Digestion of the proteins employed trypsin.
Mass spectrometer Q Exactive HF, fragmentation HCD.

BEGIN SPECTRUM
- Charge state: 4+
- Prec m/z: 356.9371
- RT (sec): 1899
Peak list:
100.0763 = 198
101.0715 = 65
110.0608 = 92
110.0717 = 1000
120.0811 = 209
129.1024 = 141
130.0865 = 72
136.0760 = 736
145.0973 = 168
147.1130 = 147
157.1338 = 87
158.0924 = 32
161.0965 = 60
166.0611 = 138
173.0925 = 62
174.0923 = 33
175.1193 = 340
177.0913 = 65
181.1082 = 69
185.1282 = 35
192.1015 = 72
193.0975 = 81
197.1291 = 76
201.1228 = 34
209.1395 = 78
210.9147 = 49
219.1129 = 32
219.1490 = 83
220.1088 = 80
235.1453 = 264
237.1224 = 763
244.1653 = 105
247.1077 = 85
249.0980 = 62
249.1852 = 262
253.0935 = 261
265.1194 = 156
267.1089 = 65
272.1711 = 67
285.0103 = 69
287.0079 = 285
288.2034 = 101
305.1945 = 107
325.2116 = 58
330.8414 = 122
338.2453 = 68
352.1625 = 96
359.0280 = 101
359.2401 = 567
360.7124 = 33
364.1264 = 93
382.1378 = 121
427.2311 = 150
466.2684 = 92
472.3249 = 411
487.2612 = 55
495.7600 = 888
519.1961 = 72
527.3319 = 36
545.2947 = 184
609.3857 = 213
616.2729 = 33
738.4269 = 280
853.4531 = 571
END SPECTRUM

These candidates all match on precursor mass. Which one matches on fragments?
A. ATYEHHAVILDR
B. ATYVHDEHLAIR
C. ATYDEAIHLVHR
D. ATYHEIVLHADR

Selected: B, ATYVHDEHLAIR. b and y ions matched: 4 for A, 13 for B, 3 for C and 3 for D.

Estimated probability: 99%
Peak identities:
imm H	110.0717
y8 2+	495.7600
TY-CO internal	237.1224
imm Y	136.0760
y7	853.4531
y3	359.2401
y4	472.3249
y1	175.1193
y6	738.4269
HD internal	253.0935
y5	609.3857
y9 2+	545.2947
a2	145.0973
TY internal	265.1194
y7 2+	427.2311
y8 3+	330.8414
HDE internal	382.1378
y5 2+	305.1945
y2	288.2034
VHD internal	352.1625
HDE-H2O internal	364.1264
LA-CO internal	157.1338
TY-H2O internal	247.1077
HDEH internal	519.1961
EH internal	267.1089
b2	173.0925
EH-H2O internal	249.0980
LA internal	185.1282
y6-H2O 2+	360.7124
y1-NH3	158.0924